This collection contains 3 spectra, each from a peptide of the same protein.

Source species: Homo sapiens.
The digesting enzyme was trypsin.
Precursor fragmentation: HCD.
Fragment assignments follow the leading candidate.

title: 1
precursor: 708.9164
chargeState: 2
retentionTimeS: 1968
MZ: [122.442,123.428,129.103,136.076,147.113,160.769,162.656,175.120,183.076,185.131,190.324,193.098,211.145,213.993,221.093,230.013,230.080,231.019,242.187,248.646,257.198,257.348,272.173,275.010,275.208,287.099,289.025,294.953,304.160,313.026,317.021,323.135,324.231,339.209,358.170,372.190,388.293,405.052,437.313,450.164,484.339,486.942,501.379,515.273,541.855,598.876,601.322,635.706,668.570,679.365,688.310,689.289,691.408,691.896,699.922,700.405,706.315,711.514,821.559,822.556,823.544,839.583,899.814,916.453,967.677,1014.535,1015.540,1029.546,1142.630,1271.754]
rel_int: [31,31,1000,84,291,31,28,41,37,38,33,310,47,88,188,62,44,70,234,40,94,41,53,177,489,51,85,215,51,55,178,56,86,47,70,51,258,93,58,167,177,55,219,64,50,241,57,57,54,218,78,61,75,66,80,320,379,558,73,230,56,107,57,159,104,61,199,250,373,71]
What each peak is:
147.113  y1+ +K
275.208  y2+ +K
388.293  y3+ +L
501.379  y4+ +L
711.514  y6+ +PI
839.583  y7+ +Q
967.677  y8+ +K
484.339  y8++
541.855  y9++ +D
598.876  y10++ +N
221.093  b2+ +GY
450.164  b4+ +ND
706.315  b6+ +KQ
916.453  b8+ +PI
1029.546  b9+ +L
515.273  b9++
1142.630  b10+ +L
129.103  y1-H2O+
257.198  y2-H2O+
822.556  y7-NH3+
688.310  b6-H2O+
689.289  b6-NH3+
193.098  a2+
699.922  precursor-H2O++
700.405  precursor-NH3++
211.145  int. PI
230.080  int. ND
242.187  int. LK
324.231  int. PIL
372.190  int. DKQ
437.313  int. PILL
136.076  imm. Y
Top candidate: GYNDKQPILLKK
Probability: 0.99

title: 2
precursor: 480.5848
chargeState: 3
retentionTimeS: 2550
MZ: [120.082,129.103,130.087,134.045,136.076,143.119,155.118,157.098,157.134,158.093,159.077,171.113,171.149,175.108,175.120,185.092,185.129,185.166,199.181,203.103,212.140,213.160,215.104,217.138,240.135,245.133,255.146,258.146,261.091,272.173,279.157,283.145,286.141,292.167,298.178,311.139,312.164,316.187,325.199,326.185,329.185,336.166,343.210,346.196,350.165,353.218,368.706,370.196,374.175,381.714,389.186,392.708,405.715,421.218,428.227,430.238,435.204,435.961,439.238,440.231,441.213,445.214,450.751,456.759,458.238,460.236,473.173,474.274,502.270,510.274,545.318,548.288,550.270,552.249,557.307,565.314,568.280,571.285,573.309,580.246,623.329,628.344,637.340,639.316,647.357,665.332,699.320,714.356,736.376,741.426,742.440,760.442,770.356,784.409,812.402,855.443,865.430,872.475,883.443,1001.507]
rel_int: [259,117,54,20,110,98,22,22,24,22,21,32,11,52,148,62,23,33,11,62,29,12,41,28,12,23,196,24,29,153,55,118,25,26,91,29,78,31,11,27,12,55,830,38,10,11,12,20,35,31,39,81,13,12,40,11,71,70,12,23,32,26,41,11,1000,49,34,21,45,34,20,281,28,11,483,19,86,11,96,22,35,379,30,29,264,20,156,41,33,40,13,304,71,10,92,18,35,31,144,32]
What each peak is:
175.120  y1+ +R
272.173  y2+ +P
343.210  y3+ +A
458.238  y4+ +D
557.307  y5+ +V
279.157  y5++
628.344  y6+ +A
741.426  y7+ +L
872.475  y8+ +M
1001.507  y9+ +E
565.314  y10++ +K
311.139  b2+ +FY
439.238  b3+ +K
568.280  b4+ +E
699.320  b5+ +M
350.165  b5++
812.402  b6+ +L
883.443  b7+ +A
158.093  y1-NH3+
255.146  y2-NH3+
325.199  y3-H2O+
326.185  y3-NH3+
440.231  y4-H2O+
441.213  y4-NH3+
855.443  y8-NH3+
428.227  y8-NH3++
550.270  b4-H2O+
865.430  b7-H2O+
283.145  a2+
784.409  a6+
143.119  int. AV-CO
157.134  int. LA-CO
171.113  int. AV
185.129  int. LA
215.104  int. VD
217.138  int. ML-CO
240.135  int. KE-H2O
245.133  int. ML
258.146  int. KE
261.091  int. EM
286.141  int. AVD
292.167  int. YK
374.175  int. EML
389.186  int. KEM
445.214  int. EMLA
502.270  int. KEML
552.249  int. YKEM
120.082  imm. F
136.076  imm. Y
Top candidate: FYKEMLAVDAPR
Probability: 0.99

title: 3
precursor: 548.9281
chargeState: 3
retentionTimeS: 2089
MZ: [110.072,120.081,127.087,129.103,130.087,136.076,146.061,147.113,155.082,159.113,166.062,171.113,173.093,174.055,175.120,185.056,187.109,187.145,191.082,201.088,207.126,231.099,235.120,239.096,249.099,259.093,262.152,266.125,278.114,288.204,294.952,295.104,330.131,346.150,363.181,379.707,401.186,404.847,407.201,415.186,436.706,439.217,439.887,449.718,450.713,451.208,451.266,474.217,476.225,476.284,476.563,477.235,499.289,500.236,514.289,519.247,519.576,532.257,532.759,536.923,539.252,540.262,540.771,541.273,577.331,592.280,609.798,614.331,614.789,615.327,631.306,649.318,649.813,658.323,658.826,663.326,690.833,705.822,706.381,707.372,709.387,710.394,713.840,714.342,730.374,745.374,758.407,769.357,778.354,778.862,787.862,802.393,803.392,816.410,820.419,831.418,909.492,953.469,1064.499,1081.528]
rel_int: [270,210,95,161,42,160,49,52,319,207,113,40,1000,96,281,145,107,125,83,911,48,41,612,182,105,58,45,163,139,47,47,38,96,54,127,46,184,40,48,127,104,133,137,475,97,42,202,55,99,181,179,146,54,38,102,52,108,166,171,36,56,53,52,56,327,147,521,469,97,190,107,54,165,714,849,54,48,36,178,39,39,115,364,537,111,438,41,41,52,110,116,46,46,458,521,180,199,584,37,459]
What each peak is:
175.120  y1+ +R
288.204  y2+ +L
451.266  y3+ +Y
614.331  y4+ +Y
745.374  y5+ +M
816.410  y6+ +A
953.469  y7+ +H
477.235  y7++
1081.528  y8+ +Q
541.273  y8++
609.798  y9++ +H
658.323  y10++ +P
439.217  y10+++
201.088  b2+ +AE
330.131  b3+ +Q[Deamidated]
415.186  b7++
1064.499  y8-NH3+
532.759  y8-NH3++
649.813  y10-NH3++
778.354  y12-H2O++
173.093  a2+
207.126  int. PH-CO
231.099  int. EQ[Deamidated]-CO
235.120  int. PH
259.093  int. EQ[Deamidated]
266.125  int. HQ
363.181  int. PHQ
500.236  int. PHQH
110.072  imm. H
136.076  imm. Y
658.826  y10++ 13C
Top candidate: AEQ[Deamidated]PHQHAMYYLR
Probability: 0.99

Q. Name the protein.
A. Insulin-degrading enzyme (IDE, P14735).

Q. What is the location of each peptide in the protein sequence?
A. GYNDKQPILLKK (633-644), AEQPHQHAMYYLR (675-687), FYKEMLAVDAPR (939-950).

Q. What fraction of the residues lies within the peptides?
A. 4%, that is 37 of 1019 residues.